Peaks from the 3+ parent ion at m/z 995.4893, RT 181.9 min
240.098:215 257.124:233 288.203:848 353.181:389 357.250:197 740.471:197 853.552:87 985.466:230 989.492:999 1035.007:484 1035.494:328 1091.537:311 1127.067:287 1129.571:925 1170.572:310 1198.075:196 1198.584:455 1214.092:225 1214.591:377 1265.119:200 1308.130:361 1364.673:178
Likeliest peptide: QQLSTSSALVDDTVVSSHPDVMAAAADLR [0.90]
Modified residues: none | Chemical formula: C124H206N36O47S | Monoisotopic mass: 2983.4557 Da | Precursor error: -3.2 ppm | Matched intensity: 79% | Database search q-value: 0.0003 | Taxon: Pseudomonas putida | Observed mass: 2983.446 Da
Annotation:
240.10	b2-NH3
257.12	b2
288.20	y2
353.18	b3-NH3
985.47	y19++
989.49	p-H2O+++
1035.01	y20++
1091.54	y21++
1127.07	y22++
1129.57	y11
1170.57	y23++
1214.09	y24++
1214.59	y24++ iso1
1308.13	y26++
1364.67	y27++

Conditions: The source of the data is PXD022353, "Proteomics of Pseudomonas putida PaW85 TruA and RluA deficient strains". Derived from Pseudomonas putida KT2440. Digest: trypsin. Instrument = LTQ Orbitrap XL.